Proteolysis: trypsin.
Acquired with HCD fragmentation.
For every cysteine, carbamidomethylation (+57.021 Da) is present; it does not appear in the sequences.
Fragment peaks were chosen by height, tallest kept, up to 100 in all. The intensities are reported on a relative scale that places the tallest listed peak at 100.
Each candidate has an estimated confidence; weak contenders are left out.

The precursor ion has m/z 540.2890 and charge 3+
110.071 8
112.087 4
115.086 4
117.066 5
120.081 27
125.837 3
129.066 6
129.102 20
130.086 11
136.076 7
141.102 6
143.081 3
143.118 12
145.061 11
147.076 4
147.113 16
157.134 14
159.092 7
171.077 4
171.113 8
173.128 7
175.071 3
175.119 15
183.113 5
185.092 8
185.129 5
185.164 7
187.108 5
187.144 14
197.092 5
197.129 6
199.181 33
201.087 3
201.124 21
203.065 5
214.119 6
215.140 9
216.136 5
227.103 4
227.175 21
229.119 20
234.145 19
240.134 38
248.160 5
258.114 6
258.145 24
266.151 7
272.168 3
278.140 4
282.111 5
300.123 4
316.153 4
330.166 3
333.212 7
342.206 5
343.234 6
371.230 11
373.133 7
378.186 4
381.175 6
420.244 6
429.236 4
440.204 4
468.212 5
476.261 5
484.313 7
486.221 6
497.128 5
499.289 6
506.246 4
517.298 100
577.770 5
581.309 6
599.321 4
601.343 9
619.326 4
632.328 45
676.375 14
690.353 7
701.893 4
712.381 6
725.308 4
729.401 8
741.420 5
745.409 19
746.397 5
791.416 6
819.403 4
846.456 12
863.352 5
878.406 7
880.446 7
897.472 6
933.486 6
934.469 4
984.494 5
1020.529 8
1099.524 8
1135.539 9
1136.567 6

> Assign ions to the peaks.
| m/z | ion |
|---|---|
| 117.066 | a2 |
| 129.102 | y1-H2O |
| 130.086 | y1-NH3 |
| 145.061 | b2 |
| 147.113 | y1 |
| 216.136 | y2-H2O |
| 234.145 | y2 |
| 240.134 | b3-H2O |
| 258.145 | b3 |
| 330.166 | int. TID |
| 333.212 | y3 |
| 343.234 | a4 |
| 371.230 | b4 |
| 420.244 | y4 |
| 429.236 | int. LIDS |
| 484.313 | b5 |
| 499.289 | y5-H2O |
| 517.298 | y5 |
| 632.328 | y6 |
| 745.409 | y7 |
| 846.456 | y8 |
| 933.486 | y9 |
| 1020.529 | y10 |
| 1135.539 | y11 |

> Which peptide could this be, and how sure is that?
#1 GSLLIDSSTIDPSVSK - 99%

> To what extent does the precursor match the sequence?
The mass error is -0.6 ppm, as the calculated m/z is 540.2893.

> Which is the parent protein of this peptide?
3-hydroxyisobutyrate dehydrogenase, mitochondrial (Hibadh, Q99L13, Mus musculus), residues 125 to 140.